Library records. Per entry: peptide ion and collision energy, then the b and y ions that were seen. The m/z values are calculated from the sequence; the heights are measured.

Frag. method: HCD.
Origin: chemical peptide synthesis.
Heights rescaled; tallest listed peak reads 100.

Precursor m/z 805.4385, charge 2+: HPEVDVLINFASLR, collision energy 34
175.119,57 y1
235.119,100 b2
288.203,16 y2
364.162,12 b3
375.235,4 y3
446.272,7 y4
463.230,7 b4
578.257,5 b5
593.341,6 y5
707.383,33 y6
736.909,6 y13++
820.468,35 y7
903.493,4 b8
933.552,44 y8
1032.620,47 y9
1147.647,61 y10
1246.715,96 y11
1375.758,64 y12
1472.811,69 y13

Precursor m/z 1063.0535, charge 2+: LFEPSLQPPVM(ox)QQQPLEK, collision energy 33
147.113,9 y1
261.160,17 b2
390.202,8 b3
486.292,24 y4
607.316,9 y10++
655.842,32 y11++
687.371,10 b6
815.430,18 b7
1017.503,11 y8
1213.625,11 y10
1310.677,100 y11

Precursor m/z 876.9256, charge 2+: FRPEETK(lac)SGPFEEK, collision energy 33
147.113,54 y1
276.155,46 y2
304.177,56 b2
405.198,21 y3
524.259,6 b8++
530.272,16 b4
552.770,9 b9++
601.296,23 b10++
649.319,23 y5
659.315,23 b5
674.830,10 b11++
706.341,33 y6
725.341,17 y12++
739.352,9 b12++
760.362,20 b6
793.373,34 y7
803.873,9 b13++
960.479,45 b7
1047.510,47 b8
1094.536,14 y9
1104.532,100 b9
1348.653,41 b11
1449.674,77 y12
1477.696,71 b12
1606.738,40 b13

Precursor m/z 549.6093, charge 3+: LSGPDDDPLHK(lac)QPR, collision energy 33
175.119,15 y1
201.123,24 b2
258.145,3 b3
272.172,42 y2
369.206,31 y5++
400.230,32 y3
425.748,6 y6++
474.275,92 y7++
531.788,26 y8++
589.302,33 y9++
600.346,57 y4
646.815,51 y10++
695.341,58 y11++
700.278,2 b7
723.852,87 y12++
737.405,60 y5
767.368,77 y13++
797.331,3 b8
850.489,14 y6
947.542,100 y7
1047.474,5 b10
1062.569,14 y8
1177.596,9 y9
1292.623,12 y10

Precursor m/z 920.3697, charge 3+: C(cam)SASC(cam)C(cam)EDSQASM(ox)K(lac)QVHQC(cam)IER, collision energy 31
175.119,100 y1
304.162,43 y2
319.107,3 b3
417.246,14 y3
421.701,9 y6++
941.462,13 y7

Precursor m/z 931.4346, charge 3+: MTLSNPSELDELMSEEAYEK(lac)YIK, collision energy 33
147.113,65 y1
233.095,19 b2
260.197,25 y2
346.180,5 b3
423.260,57 y3
433.212,9 b4
547.254,29 b5
623.376,64 y4
731.339,8 b7
752.419,61 y5
860.382,20 b8
910.419,18 y14++
915.482,92 y6
973.466,16 b9
986.519,98 y7
1088.493,27 b10
1115.562,61 y8
1217.535,60 b11
1244.604,35 y9
1330.620,18 b12
1331.637,100 y10
1462.677,33 y11
1575.761,9 y12

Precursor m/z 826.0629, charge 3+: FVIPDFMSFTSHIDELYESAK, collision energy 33
147.113,9 y1
218.150,8 y2
247.144,100 b2
305.182,23 y3
360.228,5 b3
434.225,11 y4
597.288,12 y5
602.796,3 y10++
646.312,2 y11++
696.836,3 y12++
710.372,7 y6
770.370,4 y13++
813.886,10 y14++
839.415,8 y7
879.406,9 y15++
952.940,17 y16++
954.441,22 y8
1010.454,12 y17++
1058.980,36 y18++
1067.526,16 y9
1115.522,4 y19++
1204.584,13 y10
1291.616,17 y11
1392.664,18 y12
1539.733,11 y13
1626.765,13 y14
1757.805,2 y15

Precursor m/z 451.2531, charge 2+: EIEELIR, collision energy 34
175.119,80 y1
243.134,16 b2
288.203,49 y2
372.177,7 b3
401.287,52 y3
530.330,55 y4
659.372,100 y5
772.456,5 y6

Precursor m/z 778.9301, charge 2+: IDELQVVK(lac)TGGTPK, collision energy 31
147.113,42 y1
229.118,77 b2
244.166,53 y2
345.213,7 y3
358.161,100 b3
459.256,12 y5
471.245,22 b4
479.782,1 y9++
560.304,55 y6
698.372,19 b6
760.420,65 y7
859.488,55 y8
958.557,56 y9
997.556,2 b8
1086.615,23 y10
1199.699,1 y11
1328.742,4 y12
1443.769,1 y13

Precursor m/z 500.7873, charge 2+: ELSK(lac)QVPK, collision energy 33
147.113,19 y1
243.134,6 b2
244.166,100 y2
330.166,1 b3
336.208,3 y5++
343.234,16 y3
379.724,9 y6++
436.266,1 y7++
471.293,14 y4
658.341,1 b5
671.409,14 y5
757.409,1 b6
758.441,55 y6
871.525,2 y7